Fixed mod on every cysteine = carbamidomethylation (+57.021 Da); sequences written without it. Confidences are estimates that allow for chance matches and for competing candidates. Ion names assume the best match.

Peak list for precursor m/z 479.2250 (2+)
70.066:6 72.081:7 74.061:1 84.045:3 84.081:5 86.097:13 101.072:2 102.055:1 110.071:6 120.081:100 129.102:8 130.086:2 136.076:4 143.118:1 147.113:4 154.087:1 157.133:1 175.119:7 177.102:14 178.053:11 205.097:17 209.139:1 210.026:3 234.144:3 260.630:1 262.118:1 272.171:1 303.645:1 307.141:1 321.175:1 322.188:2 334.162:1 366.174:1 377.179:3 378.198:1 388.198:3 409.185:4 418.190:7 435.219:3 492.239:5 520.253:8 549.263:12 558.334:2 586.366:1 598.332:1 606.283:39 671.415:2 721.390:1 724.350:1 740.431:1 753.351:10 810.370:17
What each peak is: 147.11 -> y1 +K; 234.14 -> y2 +S; 321.18 -> y3 +S; 378.20 -> y4 +G; 435.22 -> y5 +G; 492.24 -> y6 +G; 549.26 -> y7 +G; 606.28 -> y8 +G; 303.65 -> y8++; 753.35 -> y9 +F; 377.18 -> y9++; 810.37 -> y10 +G; 205.10 -> b2 +FG; 409.19 -> b4 +FG; 129.10 -> y1-H2O; 130.09 -> y1-NH3; 418.19 -> y5-NH3; 177.10 -> a2; 262.12 -> int(GFG); 84.08 -> imm. K-NH3; 120.08 -> imm. F
Assignment: FGFGGGGGSSK - 99%
Chemical formula: C42H60N12O14
Calculated mass: 956.4352 Da
Cleavages seen: 10 of 10
Source protein: Signal recognition particle protein (ffh, A0A9R0NTP4)
Position in protein: 434-444
Precursor neutral mass: 956.435 Da

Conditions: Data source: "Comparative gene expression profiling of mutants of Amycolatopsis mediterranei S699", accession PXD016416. Species: Amycolatopsis mediterranei S699. Sample conditions: material: cells. Cleavage enzyme: trypsin. Instrument = Q Exactive.